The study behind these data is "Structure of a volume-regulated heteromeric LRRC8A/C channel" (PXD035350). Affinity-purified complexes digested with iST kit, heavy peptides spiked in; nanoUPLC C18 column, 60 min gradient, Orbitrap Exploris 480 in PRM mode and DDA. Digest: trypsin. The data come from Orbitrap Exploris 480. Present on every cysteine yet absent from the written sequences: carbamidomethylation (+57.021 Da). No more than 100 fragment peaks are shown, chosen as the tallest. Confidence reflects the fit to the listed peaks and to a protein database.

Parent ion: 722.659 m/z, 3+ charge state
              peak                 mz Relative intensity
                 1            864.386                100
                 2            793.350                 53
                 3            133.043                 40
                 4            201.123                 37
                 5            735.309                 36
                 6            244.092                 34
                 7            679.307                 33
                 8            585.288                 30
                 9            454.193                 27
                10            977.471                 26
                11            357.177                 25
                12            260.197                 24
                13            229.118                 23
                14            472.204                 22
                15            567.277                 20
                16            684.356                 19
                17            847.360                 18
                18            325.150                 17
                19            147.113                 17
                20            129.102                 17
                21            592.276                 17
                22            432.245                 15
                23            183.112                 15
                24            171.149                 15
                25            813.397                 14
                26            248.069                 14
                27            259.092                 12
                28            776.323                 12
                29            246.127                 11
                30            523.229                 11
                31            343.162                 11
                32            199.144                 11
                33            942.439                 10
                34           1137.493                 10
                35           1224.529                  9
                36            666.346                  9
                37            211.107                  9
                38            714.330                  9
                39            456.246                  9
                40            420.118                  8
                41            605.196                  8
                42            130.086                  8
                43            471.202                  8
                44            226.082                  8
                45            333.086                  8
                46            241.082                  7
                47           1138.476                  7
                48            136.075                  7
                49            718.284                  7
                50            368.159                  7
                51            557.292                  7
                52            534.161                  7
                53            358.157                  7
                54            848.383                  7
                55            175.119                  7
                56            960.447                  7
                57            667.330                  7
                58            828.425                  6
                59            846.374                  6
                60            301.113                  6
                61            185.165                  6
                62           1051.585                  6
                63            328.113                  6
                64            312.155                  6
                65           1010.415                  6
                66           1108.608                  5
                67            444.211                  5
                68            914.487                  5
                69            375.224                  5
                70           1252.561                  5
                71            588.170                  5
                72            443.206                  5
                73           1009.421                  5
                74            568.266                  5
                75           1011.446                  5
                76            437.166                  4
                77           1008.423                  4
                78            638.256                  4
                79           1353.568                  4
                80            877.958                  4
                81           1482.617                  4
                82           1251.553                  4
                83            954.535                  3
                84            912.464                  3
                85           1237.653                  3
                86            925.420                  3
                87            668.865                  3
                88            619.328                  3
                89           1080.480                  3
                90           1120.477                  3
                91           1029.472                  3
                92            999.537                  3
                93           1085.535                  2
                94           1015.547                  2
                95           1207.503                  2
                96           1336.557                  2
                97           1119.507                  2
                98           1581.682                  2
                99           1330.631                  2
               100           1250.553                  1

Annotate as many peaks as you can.
129.102 y1-H2O; 130.086 y1-NH3; 133.043 Imm-C(cam); 147.113 y1; 201.123 a2; 211.107 b2-H2O; 226.082 internal NE-H2O; 229.118 b2; 241.082 internal EE-H2O; 244.092 internal NE; 248.069 internal SC; 259.092 internal EE; 260.197 y2; 325.150 b3-H2O; 333.086 internal CGD; 343.162 b3; 357.177 internal NEL; 358.157 internal VEE; 375.224 y3; 420.118 internal SCGD; 432.245 y4; 444.211 a4; 454.193 b4-H2O; 456.246 internal VNEL; 472.204 b4; 557.292 a5; 567.277 b5-H2O; 568.266 b5-NH3; 585.288 b5; 592.276 y5; 666.346 b6-H2O; 667.330 b6-NH3; 679.307 y6; 684.356 b6; 776.323 y7-NH3; 793.350 y7; 813.397 b7; 846.374 y8-H2O; 847.360 y8-NH3; 864.386 y8; 925.420 b8-NH3; 942.439 b8; 960.447 y9-NH3; 977.471 y9; 1029.472 b9; 1120.477 y10-NH3; 1137.493 y10; 1207.503 y11-NH3; 1224.529 y11; 1336.557 y12-NH3; 1353.568 y12; 1482.617 y13; 1581.682 y14

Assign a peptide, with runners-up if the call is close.
EVNELVEESCIANSCGDLK
Chance of being right: 0.99
Other possibilities: -
Probably co-isolated: VVATAPGCGVIECIPDCTSR [z=3] - 175.119 y1; 199.144 b2; 523.229 y4; 638.256 y5; 735.309 y6; 912.464 b10; 1008.423 y8; 1250.553 y10